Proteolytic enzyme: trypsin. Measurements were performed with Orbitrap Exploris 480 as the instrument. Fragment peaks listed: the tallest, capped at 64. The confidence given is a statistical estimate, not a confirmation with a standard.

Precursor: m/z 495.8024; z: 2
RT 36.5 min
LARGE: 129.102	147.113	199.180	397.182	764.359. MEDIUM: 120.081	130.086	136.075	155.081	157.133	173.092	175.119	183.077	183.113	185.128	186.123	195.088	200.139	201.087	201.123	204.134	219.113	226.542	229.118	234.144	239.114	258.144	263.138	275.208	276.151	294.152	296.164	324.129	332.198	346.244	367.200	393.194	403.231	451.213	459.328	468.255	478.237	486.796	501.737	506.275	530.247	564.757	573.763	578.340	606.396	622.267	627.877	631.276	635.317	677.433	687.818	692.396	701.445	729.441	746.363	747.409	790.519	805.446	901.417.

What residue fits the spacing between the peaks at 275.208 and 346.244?
Difference 71.036, in line with alanine (A) (residue mass 71.037).

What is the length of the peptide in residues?
It contains 9 residues.

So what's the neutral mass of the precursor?
With 1.00728 as the proton mass, (m/z − 1.00728) × 2 = 989.590 Da.

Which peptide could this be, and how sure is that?
EALAFIAKK
Estimated confidence: firm

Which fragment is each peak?
F immonium at 120.081 | y1-H2O at 129.102 | y1-NH3 at 130.086 | y1 at 147.113 | a2 at 173.092 | b2-H2O at 183.077 | b2 at 201.087 | y2 at 275.208 | int LAF at 332.198 | y3 at 346.244 | b4-H2O at 367.200 | int ALAF at 403.231 | y4 at 459.328 | precursor-H2O 2+ at 486.796 | y5 at 606.396 | y6 at 677.433 | y7 at 790.519
Likely co-fragmented peptide: ILDSGTHEELMSR, charge 3, m/z 496.58; its peaks: y1 at 175.119 | y3 at 393.194 | y4 at 506.275 | y5 at 635.317 | y6 at 764.359 | y7 at 901.417